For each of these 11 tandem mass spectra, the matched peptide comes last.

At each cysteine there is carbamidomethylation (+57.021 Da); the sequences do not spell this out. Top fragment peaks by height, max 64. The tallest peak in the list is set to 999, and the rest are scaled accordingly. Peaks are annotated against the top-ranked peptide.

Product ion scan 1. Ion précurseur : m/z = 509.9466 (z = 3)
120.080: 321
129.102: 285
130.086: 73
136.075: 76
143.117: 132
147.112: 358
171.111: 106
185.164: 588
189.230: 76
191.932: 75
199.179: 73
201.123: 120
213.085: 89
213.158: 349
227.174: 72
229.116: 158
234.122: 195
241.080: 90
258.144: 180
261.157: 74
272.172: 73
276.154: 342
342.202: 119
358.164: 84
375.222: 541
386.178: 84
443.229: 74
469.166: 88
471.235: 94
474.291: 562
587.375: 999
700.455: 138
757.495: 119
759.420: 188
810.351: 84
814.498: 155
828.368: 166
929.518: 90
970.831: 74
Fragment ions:
y1: 147.112
y2: 276.154
y3: 375.222
y4: 474.291
y5: 587.375
y6: 700.455
y8: 814.498
y9: 929.518
b2: 213.158
b3: 342.202
b4: 471.235
b8: 828.368
y1-H2O: 129.102
y1-NH3: 130.086
y2-H2O: 258.144
b8-H2O: 810.351
a2: 185.164
GI-CO internal: 143.117
GI internal: 171.111
IL-CO internal: 199.179
VE-CO internal: 201.123
IL internal: 227.174
VE internal: 229.116
Sequence: LVEEQDGGILVVEK
Confidence: very strong
Mods: none
Error: -0.8 ppm
Share of listed intensity explained: 76%
Measured neutral mass: 1526.818 Da
Order not fixed by the main ion series: L1-V2

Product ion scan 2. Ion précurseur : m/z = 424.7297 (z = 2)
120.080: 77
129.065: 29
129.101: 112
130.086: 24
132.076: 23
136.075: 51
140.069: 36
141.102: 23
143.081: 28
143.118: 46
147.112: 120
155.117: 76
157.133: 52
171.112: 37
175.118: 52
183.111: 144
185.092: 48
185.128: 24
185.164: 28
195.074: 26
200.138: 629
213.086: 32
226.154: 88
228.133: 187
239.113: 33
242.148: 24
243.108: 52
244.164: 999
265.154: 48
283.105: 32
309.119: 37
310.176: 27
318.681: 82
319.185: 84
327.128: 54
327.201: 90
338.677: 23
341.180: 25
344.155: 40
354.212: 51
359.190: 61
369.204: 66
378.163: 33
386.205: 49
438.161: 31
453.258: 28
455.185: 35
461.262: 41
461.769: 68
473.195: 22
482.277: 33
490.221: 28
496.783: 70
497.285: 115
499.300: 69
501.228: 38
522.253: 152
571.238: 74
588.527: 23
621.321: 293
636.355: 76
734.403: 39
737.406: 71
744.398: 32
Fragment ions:
y1: 147.112
y2: 244.164
y3: 359.190
y4: 522.253
y5: 621.321
y6: 734.403
b2: 228.133
b3: 327.201
y1-H2O: 129.101
y1-NH3: 130.086
y2-H2O: 226.154
y3-H2O: 341.180
b3-NH3: 310.176
a2: 200.138
DP-CO internal: 185.092
DP internal: 213.086
VYD internal: 378.163
Y immonium: 136.075
Sequence: NLVYDPK
Confidence: very strong
Mods: none
Error: +1.0 ppm
Share of listed intensity explained: 58%
Measured neutral mass: 847.445 Da
Order not fixed by the main ion series: none

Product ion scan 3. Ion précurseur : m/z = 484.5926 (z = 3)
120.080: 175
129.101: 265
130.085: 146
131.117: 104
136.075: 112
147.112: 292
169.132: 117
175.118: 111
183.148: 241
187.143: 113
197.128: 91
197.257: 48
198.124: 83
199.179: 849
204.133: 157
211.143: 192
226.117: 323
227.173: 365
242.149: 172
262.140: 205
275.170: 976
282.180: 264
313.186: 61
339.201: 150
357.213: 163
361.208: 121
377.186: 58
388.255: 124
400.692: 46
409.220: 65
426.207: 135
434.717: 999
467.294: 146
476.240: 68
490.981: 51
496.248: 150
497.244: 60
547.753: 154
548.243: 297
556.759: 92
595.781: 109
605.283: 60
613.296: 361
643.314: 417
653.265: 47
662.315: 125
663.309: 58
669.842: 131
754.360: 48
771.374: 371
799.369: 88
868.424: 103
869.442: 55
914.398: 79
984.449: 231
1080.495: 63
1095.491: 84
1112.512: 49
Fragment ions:
y1: 147.112
y2: 262.140
y3: 361.208
y4: 476.240
y5: 662.315
y6: 799.369
y8: 984.449
y9: 1112.512
y9²⁺: 556.759
y10²⁺: 613.296
y11²⁺: 669.842
b2: 227.173
y1-H2O: 129.101
y1-NH3: 130.085
y9-NH3: 1095.491
y9-H2O²⁺: 547.753
y9-NH3²⁺: 548.243
a2: 199.179
LQA internal: 313.186
Sequence: ILLQANHWDVDK
Confidence: very strong
Mods: none
Error: -0.6 ppm
Share of listed intensity explained: 37%
Measured neutral mass: 1450.756 Da
Order not fixed by the main ion series: A5-N6

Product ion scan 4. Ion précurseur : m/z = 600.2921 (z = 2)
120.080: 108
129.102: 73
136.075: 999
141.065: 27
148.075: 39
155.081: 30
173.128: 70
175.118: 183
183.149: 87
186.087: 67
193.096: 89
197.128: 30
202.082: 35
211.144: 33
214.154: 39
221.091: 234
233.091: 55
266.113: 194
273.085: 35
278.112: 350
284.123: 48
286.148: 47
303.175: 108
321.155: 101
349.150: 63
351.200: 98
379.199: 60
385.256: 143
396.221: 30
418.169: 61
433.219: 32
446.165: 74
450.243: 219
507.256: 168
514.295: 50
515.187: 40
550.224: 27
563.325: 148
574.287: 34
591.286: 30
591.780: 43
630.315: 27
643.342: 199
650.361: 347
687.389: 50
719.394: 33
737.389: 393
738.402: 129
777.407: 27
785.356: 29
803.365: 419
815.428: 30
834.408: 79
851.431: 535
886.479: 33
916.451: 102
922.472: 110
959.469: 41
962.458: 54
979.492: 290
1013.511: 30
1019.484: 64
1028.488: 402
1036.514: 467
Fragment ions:
y1: 175.118
y2: 303.175
y3: 450.243
y4: 563.325
y5: 650.361
y6: 737.389
y7: 851.431
y8: 922.472
y9: 979.492
y10: 1036.514
b2: 221.091
b3: 278.112
b4: 349.150
b6: 550.224
y2-NH3: 286.148
y3-NH3: 433.219
y7-NH3: 834.408
y9-NH3: 962.458
y10-NH3: 1019.484
b5-NH3: 446.165
a2: 193.096
a4: 321.155
prec-H2O²⁺: 591.286
prec-NH3²⁺: 591.780
AN internal: 186.087
NS internal: 202.082
F immonium: 120.080
Y immonium: 136.075
Sequence: YGGANSSLFQR
Confidence: very strong
Mods: none
Error: -2.9 ppm
Share of listed intensity explained: 64%
Measured neutral mass: 1198.570 Da
Order not fixed by the main ion series: none

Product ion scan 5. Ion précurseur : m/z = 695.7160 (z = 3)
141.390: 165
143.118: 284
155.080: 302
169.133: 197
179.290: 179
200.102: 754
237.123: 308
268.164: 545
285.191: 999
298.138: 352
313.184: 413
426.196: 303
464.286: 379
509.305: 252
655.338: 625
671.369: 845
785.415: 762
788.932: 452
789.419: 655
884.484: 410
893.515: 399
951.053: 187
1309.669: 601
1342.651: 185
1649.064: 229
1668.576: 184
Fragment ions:
y7: 671.369
y8: 785.415
y9: 884.484
y13: 1309.669
y13²⁺: 655.338
b3: 200.102
b4: 313.184
b6: 509.305
y3-H2O: 285.191
PG internal: 155.080
GIP internal: 268.164
PAE internal: 298.138
PAEQ internal: 426.196
PVPGI internal: 464.286
Sequence: AAGIPVPGIPAEQVNPEAAGVK
Confidence: strong
Mods: none
Error: -0.2 ppm
Share of listed intensity explained: 69%
Measured neutral mass: 2084.126 Da
Order not fixed by the main ion series: A1-G3, P5-V6, P7-I9, P10-Q13, P16-K22

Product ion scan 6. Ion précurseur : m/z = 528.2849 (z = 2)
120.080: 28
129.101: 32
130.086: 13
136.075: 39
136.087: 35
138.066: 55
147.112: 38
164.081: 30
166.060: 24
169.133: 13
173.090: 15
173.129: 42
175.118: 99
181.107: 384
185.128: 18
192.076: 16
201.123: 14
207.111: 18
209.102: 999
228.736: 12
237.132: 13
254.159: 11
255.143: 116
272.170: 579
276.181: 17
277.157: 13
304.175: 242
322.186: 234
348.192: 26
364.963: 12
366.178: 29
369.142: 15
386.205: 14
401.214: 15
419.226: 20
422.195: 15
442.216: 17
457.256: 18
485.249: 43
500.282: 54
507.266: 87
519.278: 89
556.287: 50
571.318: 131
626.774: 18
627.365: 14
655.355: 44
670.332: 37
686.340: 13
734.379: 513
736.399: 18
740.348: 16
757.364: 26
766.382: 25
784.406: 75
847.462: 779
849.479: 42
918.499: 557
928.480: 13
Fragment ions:
y1: 175.118
y2: 272.170
y3: 401.214
y4: 500.282
y5: 571.318
y6: 734.379
y7: 847.462
y8: 918.499
b2: 209.102
b3: 322.186
b4: 485.249
b5: 556.287
b6: 655.355
y2-H2O: 254.159
y2-NH3: 255.143
y5-H2O²⁺: 277.157
b3-H2O: 304.175
b7-H2O: 766.382
a2: 181.107
a4: 457.256
prec-H2O²⁺: 519.278
AI internal: 185.128
AIY internal: 348.192
AIYA internal: 419.226
Y immonium: 136.075
Sequence: HAIYAVEPR
Confidence: very strong
Mods: none
Error: -0.7 ppm
Share of listed intensity explained: 85%
Measured neutral mass: 1054.555 Da
Order not fixed by the main ion series: none

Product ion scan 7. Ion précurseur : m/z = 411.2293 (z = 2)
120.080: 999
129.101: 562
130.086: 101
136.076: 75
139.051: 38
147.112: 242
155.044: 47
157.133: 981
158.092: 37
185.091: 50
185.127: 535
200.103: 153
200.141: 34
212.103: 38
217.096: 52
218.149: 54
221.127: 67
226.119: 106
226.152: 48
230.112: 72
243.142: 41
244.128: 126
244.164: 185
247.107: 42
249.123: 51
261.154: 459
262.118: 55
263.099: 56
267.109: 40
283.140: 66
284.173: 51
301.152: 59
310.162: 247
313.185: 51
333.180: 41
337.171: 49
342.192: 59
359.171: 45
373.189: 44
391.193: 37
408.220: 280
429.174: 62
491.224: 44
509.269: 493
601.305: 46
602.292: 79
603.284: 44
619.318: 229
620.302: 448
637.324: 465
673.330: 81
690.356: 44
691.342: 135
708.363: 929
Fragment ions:
y1: 147.112
y2: 261.154
y3: 408.220
y4: 509.269
y5: 637.324
y6: 708.363
b2: 185.127
b3: 313.185
y1-H2O: 129.101
y1-NH3: 130.086
y2-H2O: 243.142
y2-NH3: 244.128
y3-NH3: 391.193
y5-H2O: 619.318
y5-NH3: 620.302
y5-H2O²⁺: 310.162
y6-H2O: 690.356
y6-NH3: 691.342
a2: 157.133
AQ internal: 200.103
QT-H2O internal: 212.103
TF-CO internal: 221.127
QT internal: 230.112
TF internal: 249.123
FN internal: 262.118
QTFN internal: 491.224
F immonium: 120.080
Sequence: LAQTFNK
Confidence: very strong
Mods: none
Error: -0.3 ppm
Share of listed intensity explained: 83%
Measured neutral mass: 820.444 Da
Order not fixed by the main ion series: none

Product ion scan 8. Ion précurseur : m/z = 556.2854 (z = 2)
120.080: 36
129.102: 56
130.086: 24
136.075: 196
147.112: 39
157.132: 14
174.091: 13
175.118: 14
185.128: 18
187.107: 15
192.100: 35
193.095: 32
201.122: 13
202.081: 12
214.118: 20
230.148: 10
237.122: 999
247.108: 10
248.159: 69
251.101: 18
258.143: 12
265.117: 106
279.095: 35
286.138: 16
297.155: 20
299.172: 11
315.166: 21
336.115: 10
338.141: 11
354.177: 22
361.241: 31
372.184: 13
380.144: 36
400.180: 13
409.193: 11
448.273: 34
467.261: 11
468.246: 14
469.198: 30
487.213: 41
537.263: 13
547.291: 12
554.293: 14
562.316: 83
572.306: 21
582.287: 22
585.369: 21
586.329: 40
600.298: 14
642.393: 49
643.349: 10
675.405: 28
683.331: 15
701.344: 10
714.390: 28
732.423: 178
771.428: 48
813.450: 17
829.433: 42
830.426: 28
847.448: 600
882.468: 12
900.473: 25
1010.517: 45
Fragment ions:
y1: 147.112
y2: 248.159
y3: 361.241
y4: 448.273
y5: 562.316
y6: 675.405
y7: 732.423
y8: 847.448
y9: 1010.517
b2: 265.117
b3: 380.144
y1-H2O: 129.102
y1-NH3: 130.086
y2-H2O: 230.148
y8-H2O: 829.433
y8-NH3: 830.426
b2-H2O: 247.108
a2: 237.122
SI internal: 201.122
NS internal: 202.081
YD-CO internal: 251.101
YD internal: 279.095
DGI internal: 286.138
INS-H2O internal: 297.155
INS internal: 315.166
YDG internal: 336.115
GINS internal: 372.184
DGIN internal: 400.180
Y immonium: 136.075
Sequence: TYDGINSITK
Confidence: very strong
Mods: none
Error: +0.5 ppm
Share of listed intensity explained: 79%
Measured neutral mass: 1110.556 Da
Order not fixed by the main ion series: none

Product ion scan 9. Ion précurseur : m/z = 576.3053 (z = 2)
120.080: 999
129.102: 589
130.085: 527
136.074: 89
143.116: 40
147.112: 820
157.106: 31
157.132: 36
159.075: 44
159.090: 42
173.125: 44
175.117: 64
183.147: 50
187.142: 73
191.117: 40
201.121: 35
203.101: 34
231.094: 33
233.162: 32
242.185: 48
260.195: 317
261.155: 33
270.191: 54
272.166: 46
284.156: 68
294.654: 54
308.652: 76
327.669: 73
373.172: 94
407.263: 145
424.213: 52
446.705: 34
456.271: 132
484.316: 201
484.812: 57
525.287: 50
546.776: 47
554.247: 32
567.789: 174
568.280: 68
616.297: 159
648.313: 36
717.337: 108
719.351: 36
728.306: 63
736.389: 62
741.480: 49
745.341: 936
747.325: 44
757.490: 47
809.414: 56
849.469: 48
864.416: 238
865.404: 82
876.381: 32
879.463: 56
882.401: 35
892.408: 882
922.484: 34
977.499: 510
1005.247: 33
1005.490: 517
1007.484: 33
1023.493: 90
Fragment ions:
y1: 147.112
y2: 260.195
y3: 407.263
b2: 270.191
b3: 456.271
b4: 616.297
b4²⁺: 308.652
b5: 745.341
b5²⁺: 373.172
b6: 892.408
b6²⁺: 446.705
b7: 1005.490
y1-H2O: 129.102
y1-NH3: 130.085
y2-H2O: 242.185
b5-NH3: 728.306
a6: 864.416
a7: 977.499
prec-NH3²⁺: 567.789
F immonium: 120.080
W immonium: 159.090
Sequence: RLWCEFLK
Confidence: very strong
Mods: only the fixed ones
Error: +0.3 ppm
Share of listed intensity explained: 76%
Measured neutral mass: 1150.596 Da
Order not fixed by the main ion series: R1-L2

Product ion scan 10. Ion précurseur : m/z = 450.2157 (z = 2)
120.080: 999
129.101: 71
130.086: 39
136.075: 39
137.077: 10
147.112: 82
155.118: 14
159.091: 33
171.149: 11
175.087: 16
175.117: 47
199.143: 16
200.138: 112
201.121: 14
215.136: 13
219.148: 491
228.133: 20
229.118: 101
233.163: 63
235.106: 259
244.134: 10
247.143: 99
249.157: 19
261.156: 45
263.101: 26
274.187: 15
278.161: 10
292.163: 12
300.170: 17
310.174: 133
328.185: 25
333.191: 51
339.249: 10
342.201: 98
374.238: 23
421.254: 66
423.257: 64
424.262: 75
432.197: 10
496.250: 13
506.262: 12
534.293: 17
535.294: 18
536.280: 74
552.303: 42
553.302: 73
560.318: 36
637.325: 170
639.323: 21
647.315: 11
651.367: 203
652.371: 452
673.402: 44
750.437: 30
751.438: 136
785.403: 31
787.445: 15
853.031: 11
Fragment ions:
y1: 175.117
y2: 274.187
y3: 421.254
y4: 536.280
y5: 637.325
b2: 263.101
a2: 235.106
F immonium: 120.080
Sequence: DFTDFVR
Confidence: strong
Mods: none
Error: -1.8 ppm
Share of listed intensity explained: 35%
Measured neutral mass: 898.417 Da
Order not fixed by the main ion series: D1-F2

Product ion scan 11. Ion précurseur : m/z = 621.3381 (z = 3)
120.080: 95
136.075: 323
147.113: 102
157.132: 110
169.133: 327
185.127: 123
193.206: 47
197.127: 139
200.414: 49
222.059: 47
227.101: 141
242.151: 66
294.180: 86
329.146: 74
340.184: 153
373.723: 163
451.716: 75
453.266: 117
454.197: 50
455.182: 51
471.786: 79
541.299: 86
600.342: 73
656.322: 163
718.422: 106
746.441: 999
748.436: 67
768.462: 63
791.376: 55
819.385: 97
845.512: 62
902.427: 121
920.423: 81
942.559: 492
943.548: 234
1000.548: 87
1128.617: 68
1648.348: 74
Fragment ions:
y1: 147.113
y2: 294.180
y6: 746.441
y6²⁺: 373.723
y7: 845.512
y8: 942.559
y8²⁺: 471.786
b2: 185.127
b5: 541.299
b6: 656.322
b7: 819.385
b8: 920.423
b8-H2O: 902.427
a2: 157.132
PV-CO internal: 169.133
PV internal: 197.127
PE internal: 227.101
AEQ internal: 329.146
PEI internal: 340.184
PEIL internal: 453.266
F immonium: 120.080
Y immonium: 136.075
Sequence: LAEQVDYTPVPEILFK
Confidence: very strong
Mods: none
Error: +2.8 ppm
Share of listed intensity explained: 77%
Measured neutral mass: 1860.992 Da
Order not fixed by the main ion series: L1-A2, E3-V5, P11-L14

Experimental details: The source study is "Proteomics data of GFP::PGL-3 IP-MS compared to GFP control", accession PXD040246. Species sampled: Caenorhabditis elegans. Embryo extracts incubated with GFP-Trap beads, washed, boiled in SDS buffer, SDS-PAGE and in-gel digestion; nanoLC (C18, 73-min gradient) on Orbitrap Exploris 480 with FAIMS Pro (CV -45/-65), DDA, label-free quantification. Experimental condition: material: embryos; treatment: heat stress (26 °C); extract: GFP-Trap immunoprecipitation. Digestion was done with trypsin. Fragment spectra were generated by HCD and measured on Orbitrap Exploris 480.